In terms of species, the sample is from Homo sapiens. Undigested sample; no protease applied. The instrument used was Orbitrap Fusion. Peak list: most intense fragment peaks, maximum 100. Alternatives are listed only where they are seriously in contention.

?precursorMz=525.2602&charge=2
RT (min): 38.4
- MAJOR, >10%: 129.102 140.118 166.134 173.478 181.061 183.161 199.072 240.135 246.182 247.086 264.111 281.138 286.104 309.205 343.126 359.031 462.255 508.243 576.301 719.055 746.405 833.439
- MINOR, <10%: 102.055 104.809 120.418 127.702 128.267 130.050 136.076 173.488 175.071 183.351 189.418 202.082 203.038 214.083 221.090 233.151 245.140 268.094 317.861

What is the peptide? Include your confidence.
[Acetyl]-SSSGLNSEKV (almost certain, 99%)

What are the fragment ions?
[(102.055, "a1"), (130.050, "b1"), (199.072, "b2-H2O"), (246.182, "y2"), (286.104, "b3-H2O"), (343.126, "b4-H2O"), (462.255, "y4"), (576.301, "y5"), (746.405, "y7"), (833.439, "y8")]

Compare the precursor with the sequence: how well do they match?
The theoretical value, m/z 525.2591, yields a relative error of +2.1 ppm.

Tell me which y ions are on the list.
y2, y4, y5, y7 and y8.